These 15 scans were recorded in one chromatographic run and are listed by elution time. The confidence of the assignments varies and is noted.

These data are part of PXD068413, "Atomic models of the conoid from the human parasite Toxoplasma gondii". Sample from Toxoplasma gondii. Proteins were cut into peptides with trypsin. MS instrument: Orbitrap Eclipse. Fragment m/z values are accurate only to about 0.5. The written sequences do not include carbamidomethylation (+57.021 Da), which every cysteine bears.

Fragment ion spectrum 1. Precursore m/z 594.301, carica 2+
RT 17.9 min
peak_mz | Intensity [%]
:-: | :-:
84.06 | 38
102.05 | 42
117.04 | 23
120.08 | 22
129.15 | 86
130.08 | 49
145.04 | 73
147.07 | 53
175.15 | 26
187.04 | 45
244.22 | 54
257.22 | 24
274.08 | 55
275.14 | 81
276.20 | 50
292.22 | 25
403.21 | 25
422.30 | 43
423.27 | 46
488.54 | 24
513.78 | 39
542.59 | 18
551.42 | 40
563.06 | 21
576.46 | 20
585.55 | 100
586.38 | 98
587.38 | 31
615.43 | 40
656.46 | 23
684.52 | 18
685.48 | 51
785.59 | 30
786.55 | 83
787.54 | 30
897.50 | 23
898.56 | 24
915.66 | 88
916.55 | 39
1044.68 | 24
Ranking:
* SGEETVYFKK (99%)
Formula: C54H82N12O18
Calculated mass: 1186.5870 Da
Share of listed intensity explained: 38%
Measured neutral mass: 1186.587 Da
Order taken from the database: S1-G2, V6-Y7
Fragment annotation:
| m/z | ion |
|---|---|
| 147.07 | y1 |
| 275.14 | y2 |
| 422.30 | y3 |
| 684.52 | y5 |
| 785.59 | y6 |
| 145.04 | b2 |
| 274.08 | b3 |
| 403.21 | b4 |
| 129.15 | y1-H2O |
| 257.22 | y2-H2O |
| 897.50 | y7-NH3 |
| 117.04 | a2 |
| 585.55 | precursor-H2O++ |
| 120.08 | immonium F |

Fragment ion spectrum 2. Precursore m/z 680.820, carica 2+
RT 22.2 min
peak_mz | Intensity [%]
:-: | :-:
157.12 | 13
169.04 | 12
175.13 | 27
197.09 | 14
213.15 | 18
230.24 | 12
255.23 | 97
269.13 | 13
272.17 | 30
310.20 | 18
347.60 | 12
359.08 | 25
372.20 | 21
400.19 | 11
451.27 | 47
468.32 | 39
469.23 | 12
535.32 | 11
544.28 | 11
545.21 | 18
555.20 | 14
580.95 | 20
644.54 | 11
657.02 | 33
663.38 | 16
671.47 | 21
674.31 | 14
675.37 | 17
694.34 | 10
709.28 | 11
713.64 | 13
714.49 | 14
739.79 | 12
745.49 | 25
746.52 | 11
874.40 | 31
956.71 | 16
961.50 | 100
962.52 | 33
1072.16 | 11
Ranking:
* AASGISEAEADSPR (99%)
Formula: C54H89N17O24
Calculated mass: 1359.6266 Da
Share of listed intensity explained: 43%
Measured neutral mass: 1359.625 Da
Order taken from the database: A1-S3, G4-I5, A10-D11
Fragment annotation:
| m/z | ion |
|---|---|
| 175.13 | y1 |
| 272.17 | y2 |
| 359.08 | y3 |
| 545.21 | y5 |
| 674.31 | y6 |
| 745.49 | y7 |
| 874.40 | y8 |
| 961.50 | y9 |
| 230.24 | b3 |
| 400.19 | b5 |
| 157.12 | y1-H2O |
| 269.13 | b4-H2O |
| 372.20 | a5 |
| 746.52 | y7 13C |
| 962.52 | y9 13C |

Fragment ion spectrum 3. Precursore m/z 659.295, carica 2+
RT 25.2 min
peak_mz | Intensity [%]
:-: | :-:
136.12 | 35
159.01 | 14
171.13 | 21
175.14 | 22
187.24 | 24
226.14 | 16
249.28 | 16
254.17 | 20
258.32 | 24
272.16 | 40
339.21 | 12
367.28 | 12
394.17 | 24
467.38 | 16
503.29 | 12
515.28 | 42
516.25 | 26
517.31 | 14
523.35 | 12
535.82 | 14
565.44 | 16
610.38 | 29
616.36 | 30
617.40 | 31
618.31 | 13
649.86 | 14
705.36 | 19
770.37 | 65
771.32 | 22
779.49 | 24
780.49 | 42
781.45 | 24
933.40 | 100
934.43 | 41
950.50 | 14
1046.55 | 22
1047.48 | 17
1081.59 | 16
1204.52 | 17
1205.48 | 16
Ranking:
* IGTLYCSECSK (99%)
Formula: C54H88N14O20S2
Calculated mass: 1316.5741 Da
Share of listed intensity explained: 53%
Measured neutral mass: 1316.575 Da
Order taken from the database: C9-K11
Fragment annotation:
| m/z | ion |
|---|---|
| 394.17 | y3 |
| 523.35 | y4 |
| 610.38 | y5 |
| 770.37 | y6 |
| 933.40 | y7 |
| 467.38 | y7++ |
| 1046.55 | y8 |
| 1204.52 | y10 |
| 171.13 | b2 |
| 272.16 | b3 |
| 565.44 | y9-H2O++ |
| 254.17 | b3-H2O |
| 367.28 | b4-H2O |
| 136.12 | immonium Y |
| 771.32 | y6 13C |
| 934.43 | y7 13C |
| 1047.48 | y8 13C |
| 1205.48 | y10 13C |

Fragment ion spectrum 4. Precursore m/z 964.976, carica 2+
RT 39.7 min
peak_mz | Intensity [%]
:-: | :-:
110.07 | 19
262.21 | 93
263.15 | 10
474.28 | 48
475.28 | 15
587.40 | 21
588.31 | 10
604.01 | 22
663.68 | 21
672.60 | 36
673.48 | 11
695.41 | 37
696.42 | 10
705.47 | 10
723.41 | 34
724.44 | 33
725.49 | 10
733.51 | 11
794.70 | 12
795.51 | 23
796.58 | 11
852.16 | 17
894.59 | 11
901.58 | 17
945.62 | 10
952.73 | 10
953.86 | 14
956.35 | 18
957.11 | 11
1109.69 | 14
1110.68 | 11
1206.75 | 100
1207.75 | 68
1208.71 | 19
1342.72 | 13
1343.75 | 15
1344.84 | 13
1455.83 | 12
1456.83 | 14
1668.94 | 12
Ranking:
* LLDEDHPSQVAHLPDSR (99%)
Formula: C82H129N25O29
Calculated mass: 1927.9388 Da
Share of listed intensity explained: 78%
Measured neutral mass: 1927.937 Da
Order taken from the database: E4-D5, S8-Q9, A11-H12, P14-D15, S16-R17
Fragment annotation:
| m/z | ion |
|---|---|
| 262.21 | y2 |
| 474.28 | y4 |
| 587.40 | y5 |
| 795.51 | y7 |
| 894.59 | y8 |
| 1109.69 | y10 |
| 1206.75 | y11 |
| 604.01 | y11++ |
| 1343.75 | y12 |
| 672.60 | y12++ |
| 794.70 | y14++ |
| 852.16 | y15++ |
| 723.41 | b6 |
| 1342.72 | b12 |
| 1455.83 | b13 |
| 705.47 | b6-H2O |
| 695.41 | a6 |
| 956.35 | precursor-H2O++ |
| 110.07 | immonium H |
| 475.28 | y4 13C |
| 588.31 | y5 13C |
| 796.58 | y7 13C |
| 1110.68 | y10 13C |
| 1207.75 | y11 13C |
| 1344.84 | y12 13C |
| 1456.83 | b13 13C |

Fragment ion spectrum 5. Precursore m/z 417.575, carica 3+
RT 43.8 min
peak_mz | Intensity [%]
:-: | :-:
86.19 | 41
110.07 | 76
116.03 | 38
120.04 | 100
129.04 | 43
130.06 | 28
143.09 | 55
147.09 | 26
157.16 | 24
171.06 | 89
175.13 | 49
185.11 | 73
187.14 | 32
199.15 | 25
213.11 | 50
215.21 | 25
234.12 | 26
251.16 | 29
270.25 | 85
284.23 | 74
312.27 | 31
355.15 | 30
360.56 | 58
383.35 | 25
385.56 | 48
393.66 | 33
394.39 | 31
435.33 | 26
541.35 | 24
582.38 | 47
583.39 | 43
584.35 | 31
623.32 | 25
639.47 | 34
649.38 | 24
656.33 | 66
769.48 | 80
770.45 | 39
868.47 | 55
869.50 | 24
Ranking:
* LGLVVIDEQHK (99%)
Formula: C56H95N15O17
Calculated mass: 1249.7030 Da
Share of listed intensity explained: 36%
Measured neutral mass: 1249.703 Da
Order taken from the database: L1-G2, L3-V4, D7-H10
Fragment annotation:
| m/z | ion |
|---|---|
| 147.09 | y1 |
| 656.33 | y5 |
| 769.48 | y6 |
| 385.56 | y6++ |
| 868.47 | y7 |
| 171.06 | b2 |
| 383.35 | b4 |
| 284.23 | y2 or b3 |
| 86.19 | immonium L/I |
| 110.07 | immonium H |
| 770.45 | y6 13C |
| 869.50 | y7 13C |

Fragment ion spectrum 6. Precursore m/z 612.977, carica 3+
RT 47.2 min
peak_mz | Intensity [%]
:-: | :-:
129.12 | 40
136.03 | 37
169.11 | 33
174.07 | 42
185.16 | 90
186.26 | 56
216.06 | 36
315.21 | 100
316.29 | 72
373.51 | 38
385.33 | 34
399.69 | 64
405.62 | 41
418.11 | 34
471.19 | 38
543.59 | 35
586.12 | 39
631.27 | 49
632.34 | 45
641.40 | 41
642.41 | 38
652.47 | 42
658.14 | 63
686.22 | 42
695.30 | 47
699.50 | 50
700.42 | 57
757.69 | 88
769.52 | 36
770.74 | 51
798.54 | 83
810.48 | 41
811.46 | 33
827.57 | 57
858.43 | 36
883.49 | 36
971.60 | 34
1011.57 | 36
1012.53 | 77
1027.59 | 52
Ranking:
* TNKFGDM(ox)ISQGVIDPAK (90%)
Formula: C79H129N21O27S
Calculated mass: 1835.9087 Da
Share of listed intensity explained: 21%
Measured neutral mass: 1835.909 Da
Order taken from the database: T1-N2, K3-M7, I8-S9, G11-V12, I13-D14, P15-K17
Fragment annotation:
| m/z | ion |
|---|---|
| 315.21 | y3 |
| 543.59 | y5 |
| 699.50 | y7 |
| 827.57 | y8 |
| 1027.59 | y10 |
| 216.06 | b2 |
| 129.12 | y1-H2O |
| 810.48 | b7 or b15++ |

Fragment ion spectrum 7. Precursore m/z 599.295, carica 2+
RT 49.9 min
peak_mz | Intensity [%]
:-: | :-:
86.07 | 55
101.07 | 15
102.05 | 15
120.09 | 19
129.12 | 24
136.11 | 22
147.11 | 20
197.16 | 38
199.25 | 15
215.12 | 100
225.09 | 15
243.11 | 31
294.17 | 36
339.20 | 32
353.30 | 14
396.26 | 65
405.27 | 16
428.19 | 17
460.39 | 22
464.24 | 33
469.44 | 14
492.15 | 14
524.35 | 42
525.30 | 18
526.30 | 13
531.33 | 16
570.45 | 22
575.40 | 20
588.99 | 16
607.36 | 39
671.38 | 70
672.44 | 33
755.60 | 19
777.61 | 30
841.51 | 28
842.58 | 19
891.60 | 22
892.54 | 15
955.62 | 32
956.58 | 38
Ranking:
* ELNGLFTEM(ox)K (99%)
Formula: C52H84N12O18S
Calculated mass: 1196.5747 Da
Share of listed intensity explained: 60%
Measured neutral mass: 1196.575 Da
Order taken from the database: E1-L2, G4-L5, T7-E8
Fragment annotation:
| m/z | ion |
|---|---|
| 147.11 | y1 |
| 294.17 | y2 |
| 524.35 | y4 |
| 671.38 | y5 |
| 841.51 | y7 |
| 955.62 | y8 |
| 243.11 | b2 |
| 129.12 | y1-H2O |
| 405.27 | y3-H2O |
| 469.44 | y8-H2O++ |
| 225.09 | b2-H2O |
| 339.20 | b3-H2O |
| 396.26 | b4-H2O |
| 215.12 | a2 |
| 86.07 | immonium L/I |
| 120.09 | immonium F |
| 525.30 | y4 13C |
| 672.44 | y5 13C |
| 842.58 | y7 13C |

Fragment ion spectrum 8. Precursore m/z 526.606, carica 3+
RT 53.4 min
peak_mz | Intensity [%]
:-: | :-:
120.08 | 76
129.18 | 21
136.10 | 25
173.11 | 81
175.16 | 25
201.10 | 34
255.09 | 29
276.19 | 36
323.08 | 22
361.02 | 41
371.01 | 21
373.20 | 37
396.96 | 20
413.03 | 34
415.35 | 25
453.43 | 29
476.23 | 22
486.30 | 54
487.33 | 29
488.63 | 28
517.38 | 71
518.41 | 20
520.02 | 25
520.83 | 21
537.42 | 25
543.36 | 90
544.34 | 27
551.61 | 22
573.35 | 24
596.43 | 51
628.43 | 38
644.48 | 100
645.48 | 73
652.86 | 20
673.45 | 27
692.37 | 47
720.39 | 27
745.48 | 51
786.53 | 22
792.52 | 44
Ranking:
* SLM(ox)QPM(ox)LTTGITPR (99%)
Formula: C66H116N18O22S2
Calculated mass: 1576.7953 Da
Share of listed intensity explained: 40%
Measured neutral mass: 1576.796 Da
Order taken from the database: S1-L2, M3-Q4, T12-P13
Fragment annotation:
| m/z | ion |
|---|---|
| 175.16 | y1 |
| 373.20 | y3 |
| 486.30 | y4 |
| 543.36 | y5 |
| 644.48 | y6 |
| 745.48 | y7 |
| 201.10 | b2 |
| 476.23 | b4 |
| 573.35 | b5 |
| 720.39 | b6 |
| 255.09 | y2-NH3 |
| 173.11 | a2 |
| 544.34 | y5 13C |

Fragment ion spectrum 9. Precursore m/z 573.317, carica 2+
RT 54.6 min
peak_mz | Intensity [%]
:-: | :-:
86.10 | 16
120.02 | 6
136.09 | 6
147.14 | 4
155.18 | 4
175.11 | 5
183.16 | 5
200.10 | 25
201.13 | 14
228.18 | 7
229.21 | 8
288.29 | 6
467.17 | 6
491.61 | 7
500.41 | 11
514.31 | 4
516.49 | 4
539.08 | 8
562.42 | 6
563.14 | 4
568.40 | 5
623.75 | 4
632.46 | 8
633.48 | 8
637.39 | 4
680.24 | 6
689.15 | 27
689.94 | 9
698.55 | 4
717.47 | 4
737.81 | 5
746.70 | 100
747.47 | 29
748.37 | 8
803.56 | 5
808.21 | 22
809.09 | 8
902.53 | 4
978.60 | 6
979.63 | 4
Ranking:
* IDAVGM(ox)SLVPK (50%)
* LDAVGM(ox)SLVPK (50%)
Leucine and isoleucine cannot be told apart here.
Measured neutral mass: 1144.619 Da
Fragment annotation under the best match:
| m/z | ion |
|---|---|
| 147.14 | y1 |
| 229.21 | b2 |
| 902.53 | b9 |

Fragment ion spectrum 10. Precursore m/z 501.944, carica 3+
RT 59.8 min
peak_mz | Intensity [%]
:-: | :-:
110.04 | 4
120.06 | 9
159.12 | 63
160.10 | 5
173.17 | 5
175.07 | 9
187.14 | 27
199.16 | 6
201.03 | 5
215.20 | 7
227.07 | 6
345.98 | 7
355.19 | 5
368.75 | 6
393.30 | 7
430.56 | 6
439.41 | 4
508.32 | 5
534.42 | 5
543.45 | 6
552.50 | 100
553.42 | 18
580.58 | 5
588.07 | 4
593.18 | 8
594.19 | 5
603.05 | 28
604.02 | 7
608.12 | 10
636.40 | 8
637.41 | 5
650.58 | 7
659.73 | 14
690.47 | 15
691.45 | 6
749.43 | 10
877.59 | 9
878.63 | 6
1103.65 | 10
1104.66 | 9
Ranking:
* SVLTPEQLKDFAR (99%)
Formula: C67H110N18O21
Calculated mass: 1502.8093 Da
Share of listed intensity explained: 67%
Measured neutral mass: 1502.810 Da
Order taken from the database: S1-V2, P5-E6, F11-A12
Fragment annotation:
| m/z | ion |
|---|---|
| 175.07 | y1 |
| 393.30 | y3 |
| 508.32 | y4 |
| 636.40 | y5 |
| 749.43 | y6 |
| 877.59 | y7 |
| 439.41 | y7++ |
| 1103.65 | y9 |
| 552.50 | y9++ |
| 603.05 | y10++ |
| 659.73 | y11++ |
| 187.14 | b2 |
| 543.45 | y9-H2O++ |
| 650.58 | y11-H2O++ |
| 159.12 | a2 |
| 120.06 | immonium F |
| 878.63 | y7 13C |

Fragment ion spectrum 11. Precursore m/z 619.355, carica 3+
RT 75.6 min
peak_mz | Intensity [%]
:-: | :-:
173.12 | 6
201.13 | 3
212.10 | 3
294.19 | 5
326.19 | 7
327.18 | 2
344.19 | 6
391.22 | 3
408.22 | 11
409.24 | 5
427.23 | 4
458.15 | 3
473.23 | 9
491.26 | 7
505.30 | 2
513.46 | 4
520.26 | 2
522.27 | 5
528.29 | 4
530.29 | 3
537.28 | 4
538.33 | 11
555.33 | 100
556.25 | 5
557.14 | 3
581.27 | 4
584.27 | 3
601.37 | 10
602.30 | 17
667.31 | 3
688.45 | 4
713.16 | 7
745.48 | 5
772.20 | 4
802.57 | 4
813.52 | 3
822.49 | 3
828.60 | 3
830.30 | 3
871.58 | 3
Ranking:
* SLLIDKEAALNSALLER (99%)
Formula: C81H142N22O27
Calculated mass: 1855.0415 Da
Share of listed intensity explained: 13%
Measured neutral mass: 1855.043 Da
Order taken from the database: S1-L2, I4-L10, L14-R17
Fragment annotation:
| m/z | ion |
|---|---|
| 530.29 | y4 |
| 601.37 | y5 |
| 688.45 | y6 |
| 802.57 | y7 |
| 772.20 | y14++ |
| 828.60 | y15++ |
| 201.13 | b2 |
| 173.12 | a2 |

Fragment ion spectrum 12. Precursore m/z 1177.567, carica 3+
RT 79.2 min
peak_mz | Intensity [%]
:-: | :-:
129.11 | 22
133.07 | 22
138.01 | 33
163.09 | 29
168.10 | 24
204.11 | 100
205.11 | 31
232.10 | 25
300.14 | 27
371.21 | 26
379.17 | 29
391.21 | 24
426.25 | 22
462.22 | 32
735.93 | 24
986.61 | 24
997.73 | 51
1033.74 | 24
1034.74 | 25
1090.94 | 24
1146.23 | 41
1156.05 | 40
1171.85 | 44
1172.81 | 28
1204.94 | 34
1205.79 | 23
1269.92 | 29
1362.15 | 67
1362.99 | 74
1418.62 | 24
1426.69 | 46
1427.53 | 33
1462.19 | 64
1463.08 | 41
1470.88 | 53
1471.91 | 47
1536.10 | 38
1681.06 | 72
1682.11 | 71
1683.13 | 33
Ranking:
* TECAFAEGQEVELEEKPLPSDSSPVTSVELPR (90%)
Formula: C151H240N38O57S
Calculated mass: 3529.6770 Da
Share of listed intensity explained: 43%
Measured neutral mass: 3529.679 Da
Order taken from the database: T1-C3, G8-E10, V11-E12, L13-K16, P17-L18, P19-S23, P24-R32
Fragment annotation:
| m/z | ion |
|---|---|
| 997.73 | y9 |
| 1470.88 | y14 |
| 735.93 | y14++ |
| 1681.06 | y16 |
| 1090.94 | y20++ |
| 1204.94 | y22++ |
| 1362.15 | y25++ |
| 1426.69 | y26++ |
| 1462.19 | y27++ |
| 391.21 | b3 |
| 462.22 | b4 |
| 1146.23 | y21-H2O++ |
| 1471.91 | y14 13C |
| 1682.11 | y16 13C |

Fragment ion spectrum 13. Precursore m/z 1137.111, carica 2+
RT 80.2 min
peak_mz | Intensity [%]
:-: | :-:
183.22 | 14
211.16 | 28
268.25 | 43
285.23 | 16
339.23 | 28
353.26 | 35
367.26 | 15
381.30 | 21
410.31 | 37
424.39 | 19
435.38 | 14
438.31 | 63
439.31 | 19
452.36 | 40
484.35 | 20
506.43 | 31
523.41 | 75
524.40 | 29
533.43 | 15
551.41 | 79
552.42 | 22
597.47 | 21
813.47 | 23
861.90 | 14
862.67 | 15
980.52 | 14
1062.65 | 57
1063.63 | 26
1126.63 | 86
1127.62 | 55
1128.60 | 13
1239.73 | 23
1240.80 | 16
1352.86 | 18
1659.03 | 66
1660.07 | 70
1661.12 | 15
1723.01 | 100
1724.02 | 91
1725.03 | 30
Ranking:
* AVGPLIPSSVIIPTDM(ox)KDFEK (90%)
Formula: C103H169N23O32S
Calculated mass: 2272.2025 Da
Share of listed intensity explained: 54%
Measured neutral mass: 2272.207 Da
Order taken from the database: A1-L5, P7-V10, P13-D15, M16-K21
Fragment annotation:
| m/z | ion |
|---|---|
| 813.47 | y6 |
| 1126.63 | y9 |
| 1239.73 | y10 |
| 1352.86 | y11 |
| 1723.01 | y15 |
| 861.90 | y15++ |
| 438.31 | b5 |
| 551.41 | b6 |
| 211.16 | b3-NH3 |
| 533.43 | b6-H2O |
| 410.31 | a5 |
| 523.41 | a6 |
| 439.31 | b5 13C |
| 552.42 | b6 13C |
| 1127.62 | y9 13C |
| 1240.80 | y10 13C |
| 1724.02 | y15 13C |

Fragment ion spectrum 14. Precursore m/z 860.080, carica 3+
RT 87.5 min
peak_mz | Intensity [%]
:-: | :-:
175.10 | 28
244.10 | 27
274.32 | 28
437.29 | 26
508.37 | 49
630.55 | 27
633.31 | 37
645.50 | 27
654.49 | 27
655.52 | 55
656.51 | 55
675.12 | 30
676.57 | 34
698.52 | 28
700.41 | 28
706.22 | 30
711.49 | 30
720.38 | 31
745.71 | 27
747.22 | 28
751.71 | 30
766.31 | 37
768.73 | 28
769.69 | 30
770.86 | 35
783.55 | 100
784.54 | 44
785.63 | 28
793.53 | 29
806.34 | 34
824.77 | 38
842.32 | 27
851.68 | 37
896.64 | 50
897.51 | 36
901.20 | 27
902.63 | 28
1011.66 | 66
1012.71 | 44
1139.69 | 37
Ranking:
* AVGYELFNEGGSSGAQDIQFAYVR (90%)
Formula: C115H168N30O38
Calculated mass: 2577.2136 Da
Share of listed intensity explained: 49%
Measured neutral mass: 2577.218 Da
Order taken from the database: A1-L6, F7-S13, G14-A15
Fragment annotation:
| m/z | ion |
|---|---|
| 175.10 | y1 |
| 274.32 | y2 |
| 437.29 | y3 |
| 508.37 | y4 |
| 655.52 | y5 |
| 783.55 | y6 |
| 896.64 | y7 |
| 1011.66 | y8 |
| 1139.69 | y9 |
| 633.31 | b6 |
| 656.51 | b13++ |
| 720.38 | b15++ |
| 842.32 | b17++ |
| 711.49 | b15-H2O++ |
| 897.51 | y7 13C |
| 1012.71 | y8 13C |

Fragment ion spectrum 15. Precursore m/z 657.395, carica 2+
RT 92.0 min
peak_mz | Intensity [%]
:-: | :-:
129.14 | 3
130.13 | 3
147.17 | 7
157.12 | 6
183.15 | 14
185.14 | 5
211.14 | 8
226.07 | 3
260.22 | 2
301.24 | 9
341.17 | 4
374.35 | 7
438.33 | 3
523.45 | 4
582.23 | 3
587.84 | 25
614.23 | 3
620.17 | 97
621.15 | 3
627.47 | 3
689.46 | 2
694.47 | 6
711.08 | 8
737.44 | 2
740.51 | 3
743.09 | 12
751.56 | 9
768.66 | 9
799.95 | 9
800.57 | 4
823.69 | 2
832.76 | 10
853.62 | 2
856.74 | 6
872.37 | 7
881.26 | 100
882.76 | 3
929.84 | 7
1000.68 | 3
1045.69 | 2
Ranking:
* ALEFLLLNVPGK (90%)
Formula: C63H104N14O16
Calculated mass: 1312.7755 Da
Share of listed intensity explained: 12%
Measured neutral mass: 1312.775 Da
Order taken from the database: A1-L2, N8-V9, P10-G11
Fragment annotation:
| m/z | ion |
|---|---|
| 147.17 | y1 |
| 301.24 | y3 |
| 627.47 | y6 |
| 740.51 | y7 |
| 853.62 | y8 |
| 1000.68 | y9 |
| 185.14 | b2 |
| 800.57 | b7 |
| 129.14 | y1-H2O |
| 130.13 | y1-NH3 |
| 157.12 | a2 |